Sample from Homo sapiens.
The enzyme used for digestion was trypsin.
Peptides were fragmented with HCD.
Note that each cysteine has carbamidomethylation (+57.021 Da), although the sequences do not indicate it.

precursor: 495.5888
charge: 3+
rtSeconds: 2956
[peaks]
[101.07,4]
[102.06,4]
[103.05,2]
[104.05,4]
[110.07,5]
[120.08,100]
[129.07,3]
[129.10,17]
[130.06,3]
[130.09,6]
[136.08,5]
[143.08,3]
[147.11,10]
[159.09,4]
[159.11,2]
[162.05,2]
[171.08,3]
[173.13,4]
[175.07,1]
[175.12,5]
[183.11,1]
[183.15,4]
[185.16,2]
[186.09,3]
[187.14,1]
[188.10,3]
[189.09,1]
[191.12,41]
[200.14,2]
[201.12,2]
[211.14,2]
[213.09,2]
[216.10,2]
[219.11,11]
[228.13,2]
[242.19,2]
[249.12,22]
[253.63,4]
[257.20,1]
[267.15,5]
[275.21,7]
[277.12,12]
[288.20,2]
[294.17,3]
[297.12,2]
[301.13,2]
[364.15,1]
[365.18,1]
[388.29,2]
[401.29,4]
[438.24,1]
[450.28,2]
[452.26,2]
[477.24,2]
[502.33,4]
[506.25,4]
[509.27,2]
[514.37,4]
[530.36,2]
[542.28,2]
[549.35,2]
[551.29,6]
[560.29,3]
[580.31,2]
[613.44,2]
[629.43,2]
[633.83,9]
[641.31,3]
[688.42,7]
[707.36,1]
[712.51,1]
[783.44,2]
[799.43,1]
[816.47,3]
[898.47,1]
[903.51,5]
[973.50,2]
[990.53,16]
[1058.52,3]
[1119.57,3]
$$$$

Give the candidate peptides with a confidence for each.
AFFESSQWNIKK
Probability: 0.99

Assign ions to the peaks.
101.07 immonium Q, 102.06 immonium E, 120.08 immonium F, 129.10 y1-H2O, 130.09 y1-NH3, 147.11 y1, 159.09 immonium W, 175.07 int(SS), 188.10 int(SQ-CO), 191.12 a2, 200.14 int(NI-CO), 216.10 int(SQ), 219.11 b2, 228.13 int(NI), 242.19 int(IK), 249.12 int(FE-CO), 257.20 y2-H2O, 275.21 y2, 277.12 int(FE), 301.13 int(WN), 364.15 int(FES), 388.29 y3, 452.26 y7++, 502.33 y4, 551.29 y9-H2O++, 560.29 y9++, 633.83 y10++, 688.42 y5, 707.36 y11++, 816.47 y6, 903.51 y7, 973.50 y8-NH3, 990.53 y8, 1119.57 y9

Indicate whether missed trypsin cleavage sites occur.
Yes; the enzyme missed 1, after K11.

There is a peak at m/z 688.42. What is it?
Ion: y5. m/z: 688.42. Corresponds to the last 5 residues (WNIKK), charge 1+.

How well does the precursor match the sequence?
-0.9 ppm, based on a calculated m/z of 495.5893.

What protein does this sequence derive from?
Outer dynein arm-docking complex subunit 3 (ODAD3, A5D8V7), residues 87 to 98.